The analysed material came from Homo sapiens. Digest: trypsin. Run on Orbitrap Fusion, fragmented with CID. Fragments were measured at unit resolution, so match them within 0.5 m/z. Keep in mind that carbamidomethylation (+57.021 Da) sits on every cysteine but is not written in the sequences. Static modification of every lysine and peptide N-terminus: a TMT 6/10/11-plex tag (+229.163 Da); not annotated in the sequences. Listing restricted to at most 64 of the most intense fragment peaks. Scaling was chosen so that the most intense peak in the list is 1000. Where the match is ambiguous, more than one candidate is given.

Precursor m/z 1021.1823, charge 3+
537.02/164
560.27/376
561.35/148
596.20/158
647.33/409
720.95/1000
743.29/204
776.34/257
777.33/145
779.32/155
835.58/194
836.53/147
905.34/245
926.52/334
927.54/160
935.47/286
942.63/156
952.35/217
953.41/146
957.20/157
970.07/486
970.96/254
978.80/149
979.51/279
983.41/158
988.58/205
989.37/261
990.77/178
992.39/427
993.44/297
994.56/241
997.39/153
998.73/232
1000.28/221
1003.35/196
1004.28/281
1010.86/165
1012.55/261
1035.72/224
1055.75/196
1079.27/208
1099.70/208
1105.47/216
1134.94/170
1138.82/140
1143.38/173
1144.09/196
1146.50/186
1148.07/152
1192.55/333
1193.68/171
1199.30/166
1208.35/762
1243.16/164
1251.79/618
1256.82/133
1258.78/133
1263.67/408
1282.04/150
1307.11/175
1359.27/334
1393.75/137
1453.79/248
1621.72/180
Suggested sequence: DRWPEVSPEDTQSLSLSEESPSK
Est. probability: 99%
PTMs: only the fixed ones
Chemical formula: C126[13C]8H211N31[15N]2O48
Monoisotopic mass: 3060.5293 Da
Precursor mass error: -1.4 ppm
Share of listed intensity explained: 52%
Backbone bonds with an ion: 11 of 22
Taxon: Homo sapiens
Annotation:
560.27 → y3
561.35 → y3 13C
647.33 → y4
720.95 → b10^2+
776.34 → y5
777.33 → y5 13C
835.58 → b12^2+
905.34 → y6
926.52 → b14-18^2+
935.47 → b14^2+
970.07 → b15-18^2+
978.80 → b15^2+
992.39 → y7
993.44 → y7 13C
1012.55 → b6
1035.72 → b16^2+
1079.27 → b17^2+
1105.47 → y8
1143.38 → b18^2+
1192.55 → y9
1193.68 → y9 13C
1208.35 → b19^2+
1251.79 → b20^2+
1359.27 → y22^2+
1621.72 → y13